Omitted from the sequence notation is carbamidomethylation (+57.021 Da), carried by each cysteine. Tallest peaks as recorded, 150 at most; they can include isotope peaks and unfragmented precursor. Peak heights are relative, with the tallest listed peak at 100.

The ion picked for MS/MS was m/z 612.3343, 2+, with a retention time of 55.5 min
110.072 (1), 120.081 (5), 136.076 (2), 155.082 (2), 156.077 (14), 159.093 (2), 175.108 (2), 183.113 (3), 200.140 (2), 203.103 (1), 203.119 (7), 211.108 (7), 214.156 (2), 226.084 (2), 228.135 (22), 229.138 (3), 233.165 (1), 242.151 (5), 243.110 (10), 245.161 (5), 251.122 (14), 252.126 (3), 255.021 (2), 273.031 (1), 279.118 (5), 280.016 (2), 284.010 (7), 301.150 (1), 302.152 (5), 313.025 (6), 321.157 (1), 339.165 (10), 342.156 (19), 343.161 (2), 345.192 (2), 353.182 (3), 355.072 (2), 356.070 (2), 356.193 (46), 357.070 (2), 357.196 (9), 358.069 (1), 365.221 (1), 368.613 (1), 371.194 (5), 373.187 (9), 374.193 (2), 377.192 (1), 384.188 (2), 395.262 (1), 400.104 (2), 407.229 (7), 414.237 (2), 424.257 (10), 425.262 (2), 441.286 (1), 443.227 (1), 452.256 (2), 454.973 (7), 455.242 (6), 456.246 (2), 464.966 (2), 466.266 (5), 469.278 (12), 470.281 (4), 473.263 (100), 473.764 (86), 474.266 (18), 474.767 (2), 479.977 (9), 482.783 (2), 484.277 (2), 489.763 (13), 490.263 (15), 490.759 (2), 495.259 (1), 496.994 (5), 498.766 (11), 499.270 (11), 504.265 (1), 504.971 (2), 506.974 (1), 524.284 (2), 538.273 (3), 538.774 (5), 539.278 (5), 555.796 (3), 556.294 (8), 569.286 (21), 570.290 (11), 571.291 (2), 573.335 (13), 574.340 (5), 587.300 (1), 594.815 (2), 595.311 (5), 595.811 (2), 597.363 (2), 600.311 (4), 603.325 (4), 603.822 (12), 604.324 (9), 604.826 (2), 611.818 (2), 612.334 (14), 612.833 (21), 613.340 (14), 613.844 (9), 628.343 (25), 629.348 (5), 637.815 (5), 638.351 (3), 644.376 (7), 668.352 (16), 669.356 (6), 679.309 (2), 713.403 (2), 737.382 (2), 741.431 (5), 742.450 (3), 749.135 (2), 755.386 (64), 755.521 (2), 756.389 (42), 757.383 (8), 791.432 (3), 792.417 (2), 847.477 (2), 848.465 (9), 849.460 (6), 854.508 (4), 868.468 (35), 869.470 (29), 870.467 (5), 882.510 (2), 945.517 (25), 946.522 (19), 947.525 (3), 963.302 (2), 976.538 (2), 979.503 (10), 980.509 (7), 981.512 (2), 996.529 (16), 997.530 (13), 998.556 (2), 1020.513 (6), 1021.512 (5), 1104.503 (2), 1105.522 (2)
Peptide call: LNQLSVNLWH - very strong, 99%
Modified residues: none
Molecular formula: C56H86N16O15
Calculated mass: 1222.6459 Da
Error: +6.7 ppm
From protein: VPS35 endosomal protein-sorting factor-like (VPS35L, Q7Z3J2)
Protein positions: 909-918
Taxon: Homo sapiens
Observed mass: 1222.654 Da
Order taken from the database: none
Peak annotations:
755.386  y6
356.193  b3
756.389  y6 13C
868.468  y7
869.470  y7 13C
228.135  b2
612.833  p^2 13C
569.286  y4
342.156  y2
668.352  y5
996.529  y8
490.263  y8-18^2 13C
156.077  y1
613.340  p^2 13C2
612.334  p^2
997.530  y8 13C
489.763  y8-18^2
469.278  b4
603.822  p-17^2
498.766  y8^2
570.290  y4 13C
499.270  y8^2 13C
243.110  int(NQ)
339.165  b3-17
979.503  y8-17
613.844  p^2 13C3
604.324  p-17^2 13C
357.196  b3 13C
980.509  y8-17 13C
211.108  b2-17
455.242  y3
669.356  y5 13C
539.278  b5-17
870.467  y7 13C2
242.151  int(QL)
854.508  a8
603.325  p-18^2
470.281  b4 13C
555.796  y9^2
229.138  b2 13C
638.351  b6-17
343.161  y2 13C
414.237  int(LSVN)
214.156  int(QL-28)
981.512  y8-17 13C2
604.826  p-17^2 13C2
452.256  b4-17
882.510  b8
571.291  y4 13C2
456.246  y3 13C
737.382  y6-18
200.140  a2
159.093  imm. W
441.286  a4
443.227  int(NQLS)
110.072  imm. H
301.150  int(SVN)

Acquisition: The sample under study is from Homo sapiens. Fragmentation mode: HCD.